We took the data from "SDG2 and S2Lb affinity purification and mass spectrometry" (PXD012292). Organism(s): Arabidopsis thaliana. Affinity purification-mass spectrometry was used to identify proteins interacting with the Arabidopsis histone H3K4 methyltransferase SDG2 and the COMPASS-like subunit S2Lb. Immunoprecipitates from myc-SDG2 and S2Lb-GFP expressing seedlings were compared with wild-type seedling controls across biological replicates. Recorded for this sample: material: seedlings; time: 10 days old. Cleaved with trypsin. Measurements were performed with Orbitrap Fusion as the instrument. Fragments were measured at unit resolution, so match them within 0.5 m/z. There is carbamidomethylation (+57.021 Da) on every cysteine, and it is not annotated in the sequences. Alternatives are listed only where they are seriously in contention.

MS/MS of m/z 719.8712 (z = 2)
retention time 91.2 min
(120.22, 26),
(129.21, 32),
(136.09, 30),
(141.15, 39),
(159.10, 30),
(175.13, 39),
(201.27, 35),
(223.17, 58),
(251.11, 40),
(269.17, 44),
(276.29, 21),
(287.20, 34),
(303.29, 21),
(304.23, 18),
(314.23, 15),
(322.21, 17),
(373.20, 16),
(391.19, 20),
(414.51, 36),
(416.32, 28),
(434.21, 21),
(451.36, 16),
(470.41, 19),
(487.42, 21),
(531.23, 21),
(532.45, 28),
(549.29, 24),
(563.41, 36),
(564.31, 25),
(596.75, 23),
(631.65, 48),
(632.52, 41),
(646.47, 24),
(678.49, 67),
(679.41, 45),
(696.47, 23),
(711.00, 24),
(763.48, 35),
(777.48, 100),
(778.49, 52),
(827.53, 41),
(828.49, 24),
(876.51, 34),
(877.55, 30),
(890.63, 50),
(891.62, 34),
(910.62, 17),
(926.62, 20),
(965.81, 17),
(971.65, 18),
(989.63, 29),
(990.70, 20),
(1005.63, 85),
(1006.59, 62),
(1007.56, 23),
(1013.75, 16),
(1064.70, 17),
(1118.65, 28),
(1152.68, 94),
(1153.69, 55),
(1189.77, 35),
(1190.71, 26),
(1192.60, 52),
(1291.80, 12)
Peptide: GTQFDIVDFLQR
Conf.: 99%
Modifications: none; Theoretical neutral mass: 1437.7252 Da; Precursor error: +1.8 ppm; Cleavages seen: 10 of 11; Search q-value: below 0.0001; Observed mass: 1437.728 Da; Stretches of unproven order: G1-T2
Annotated peaks: 175.13 [y1], 303.29 [y2], 416.32 [y3], 563.41 [y4], 678.49 [y5], 777.48 [y6], 890.63 [y7], 1005.63 [y8], 1152.68 [y9], 159.10 [b2], 287.20 [b3], 434.21 [b4], 549.29 [b5], 876.51 [b8], 141.15 [b2-H2O], 269.17 [b3-H2O], 531.23 [b5-H2O], 1118.65 [b10-H2O], 711.00 [parent-H2O 2+], 120.22 [Imm-F], 778.49 [y6 isotope], 891.62 [y7 isotope], 1006.59 [y8 isotope], 1153.69 [y9 isotope]